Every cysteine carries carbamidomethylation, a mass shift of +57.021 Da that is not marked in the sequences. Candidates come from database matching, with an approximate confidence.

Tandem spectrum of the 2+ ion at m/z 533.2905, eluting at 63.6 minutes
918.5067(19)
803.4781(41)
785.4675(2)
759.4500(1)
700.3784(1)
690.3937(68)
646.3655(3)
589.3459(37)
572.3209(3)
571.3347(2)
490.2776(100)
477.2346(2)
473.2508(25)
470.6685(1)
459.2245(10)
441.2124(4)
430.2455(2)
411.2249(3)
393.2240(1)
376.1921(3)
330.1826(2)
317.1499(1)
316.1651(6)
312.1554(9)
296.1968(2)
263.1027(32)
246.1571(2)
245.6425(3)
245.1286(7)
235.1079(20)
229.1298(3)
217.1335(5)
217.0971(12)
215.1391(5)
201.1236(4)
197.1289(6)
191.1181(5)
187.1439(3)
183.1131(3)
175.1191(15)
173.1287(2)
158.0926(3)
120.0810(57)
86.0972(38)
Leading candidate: FDLTVPFAR [99%]
PTMs: none; Molecular formula: C51H76N12O13; Monoisotopic mass: 1064.5655 Da; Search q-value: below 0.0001
Explained peaks: 86.0972 -> L/I immonium; 120.0810 -> F immonium; 158.0926 -> y(1)-NH3; 173.1287 -> int. TV-CO; 175.1191 -> y(1); 183.1131 -> int. TV-H2O; 187.1439 -> int. LT-CO; 197.1289 -> int. VP; 201.1236 -> int. TV; 215.1391 -> int. LT; 217.1335 -> int. PF-CO; 229.1298 -> y(2)-NH3; 235.1079 -> a(2); 245.1286 -> int. PF; 245.6425 -> y(4)++; 246.1571 -> y(2); 263.1027 -> b(2); 316.1651 -> int. PFA; 393.2240 -> y(3); 459.2245 -> b(4)-H2O; 473.2508 -> y(4)-NH3; 477.2346 -> b(4); 490.2776 -> y(4); 572.3209 -> y(5)-NH3; 589.3459 -> y(5); 690.3937 -> y(6); 785.4675 -> y(7)-H2O; 803.4781 -> y(7); 918.5067 -> y(8)

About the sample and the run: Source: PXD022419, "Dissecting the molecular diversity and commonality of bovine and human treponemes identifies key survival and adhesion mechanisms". Conditions of this sample: organism: Treponema phagedenis; material: cell pellet. The digestion used trypsin. Instrument used: Q Exactive.